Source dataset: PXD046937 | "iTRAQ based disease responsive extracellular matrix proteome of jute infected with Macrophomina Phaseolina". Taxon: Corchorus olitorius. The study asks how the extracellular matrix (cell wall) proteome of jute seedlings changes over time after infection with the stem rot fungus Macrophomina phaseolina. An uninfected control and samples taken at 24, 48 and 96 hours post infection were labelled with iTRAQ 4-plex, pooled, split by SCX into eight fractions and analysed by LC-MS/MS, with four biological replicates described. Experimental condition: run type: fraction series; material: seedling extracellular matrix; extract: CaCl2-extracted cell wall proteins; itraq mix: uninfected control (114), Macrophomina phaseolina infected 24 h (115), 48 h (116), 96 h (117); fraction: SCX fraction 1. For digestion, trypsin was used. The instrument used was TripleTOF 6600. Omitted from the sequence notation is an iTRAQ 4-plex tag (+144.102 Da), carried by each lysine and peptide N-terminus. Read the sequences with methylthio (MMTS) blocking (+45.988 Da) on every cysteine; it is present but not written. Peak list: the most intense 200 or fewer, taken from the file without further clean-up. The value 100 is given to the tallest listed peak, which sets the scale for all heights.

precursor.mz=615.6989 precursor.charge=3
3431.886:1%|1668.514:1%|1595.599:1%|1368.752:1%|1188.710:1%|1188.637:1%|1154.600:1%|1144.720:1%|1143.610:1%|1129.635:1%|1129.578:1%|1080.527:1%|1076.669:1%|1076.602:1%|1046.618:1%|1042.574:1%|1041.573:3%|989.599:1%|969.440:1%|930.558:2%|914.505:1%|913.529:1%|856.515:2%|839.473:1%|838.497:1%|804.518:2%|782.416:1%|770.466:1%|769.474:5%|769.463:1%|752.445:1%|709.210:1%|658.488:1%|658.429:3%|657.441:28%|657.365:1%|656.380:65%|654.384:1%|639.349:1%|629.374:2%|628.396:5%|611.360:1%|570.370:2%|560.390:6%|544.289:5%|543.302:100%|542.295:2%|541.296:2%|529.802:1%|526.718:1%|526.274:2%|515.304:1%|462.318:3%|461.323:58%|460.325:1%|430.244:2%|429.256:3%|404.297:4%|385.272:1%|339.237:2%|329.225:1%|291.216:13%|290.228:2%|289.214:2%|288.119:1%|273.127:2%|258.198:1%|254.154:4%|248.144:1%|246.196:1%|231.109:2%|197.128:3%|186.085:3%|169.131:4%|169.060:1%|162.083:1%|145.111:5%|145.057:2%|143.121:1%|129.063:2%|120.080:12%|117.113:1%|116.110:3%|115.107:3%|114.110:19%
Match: LGNNLLSGQFPVGIK
Confidence: 0.99
Lower-ranked matches: none
Modifications: only the fixed ones | Calculated mass: 1844.0764 Da | Precursor mass error: -0.8 ppm | Bond coverage: 13 of 14 | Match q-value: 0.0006 | Protein match: Leucine-rich repeat-containing N-terminal plant-type domain-containing protein (COLO4_30249, A0A1R3H9S0) | Position in protein: 185-199 | Measured neutral mass: 1844.075 Da | Residues the ladder does not order: G2-N3
Ion assignments:
114.110	reporter
115.107	reporter
116.110	reporter
117.113	reporter
120.080	imm. F
145.111	tag ion
197.128	PV internal
258.198	b1
291.216	y1
329.225	y5^2
404.297	y2
429.256	b3
461.323	y3
515.304	a4
526.274	b4-17
529.802	y9-18^2
543.302	b4
560.390	y4
639.349	b5-17
656.380	b5
657.441	y5
752.445	b6-17
769.474	b6
804.518	y6
838.497	b7-18
839.473	b7-17
856.515	b7
913.529	b8
989.599	y8
1041.573	b9
1042.574	b9+i
1188.637	b10